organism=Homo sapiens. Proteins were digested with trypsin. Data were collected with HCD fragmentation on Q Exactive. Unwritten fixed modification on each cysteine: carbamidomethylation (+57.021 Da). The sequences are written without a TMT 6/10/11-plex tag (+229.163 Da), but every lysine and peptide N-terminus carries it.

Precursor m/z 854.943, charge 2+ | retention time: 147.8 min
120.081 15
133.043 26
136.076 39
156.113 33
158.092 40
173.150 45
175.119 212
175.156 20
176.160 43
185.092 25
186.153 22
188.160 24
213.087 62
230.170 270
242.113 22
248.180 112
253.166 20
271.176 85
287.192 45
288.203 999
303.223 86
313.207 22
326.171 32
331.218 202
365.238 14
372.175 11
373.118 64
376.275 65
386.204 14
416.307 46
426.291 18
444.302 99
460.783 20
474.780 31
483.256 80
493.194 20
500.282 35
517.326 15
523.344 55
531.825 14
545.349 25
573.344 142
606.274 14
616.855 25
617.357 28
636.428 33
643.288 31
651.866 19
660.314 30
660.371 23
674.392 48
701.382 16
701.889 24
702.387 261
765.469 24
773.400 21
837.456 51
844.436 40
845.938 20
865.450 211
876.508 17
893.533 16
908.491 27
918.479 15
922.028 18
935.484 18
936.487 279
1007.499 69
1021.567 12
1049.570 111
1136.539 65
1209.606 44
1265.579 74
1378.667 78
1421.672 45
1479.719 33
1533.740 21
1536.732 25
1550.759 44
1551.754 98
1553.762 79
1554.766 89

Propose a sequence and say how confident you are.
#1 TIEEYAICPDLR: 99%

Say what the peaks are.
- Imm-C(cam), 133.04
- Imm-Y, 136.08
- y1-17, 158.09
- y1, 175.12
- internal PD-28, 185.09
- internal PD, 213.09
- whole tag, 230.17
- y2-17, 271.18
- y2, 288.20
- a1, 303.22
- internal PDL, 326.17
- b1, 331.22
- internal IEE, 372.18
- internal CPD, 373.12
- y3-17, 386.20
- a2, 416.31
- b2-18, 426.29
- b2, 444.30
- y4-17, 483.26
- internal EEYA, 493.19
- y4, 500.28
- a3, 545.35
- b3, 573.34
- y5-17, 643.29
- y5, 660.31
- a4, 674.39
- b4, 702.39
- y6, 773.40
- a5, 837.46
- y7, 844.44
- precursor-18(2+), 845.94
- b5, 865.45
- a6, 908.49
- b6-18, 918.48
- b6, 936.49
- y8, 1007.50
- b7, 1049.57
- y9, 1136.54
- b8, 1209.61
- y10, 1265.58
- y11, 1378.67
- b10, 1421.67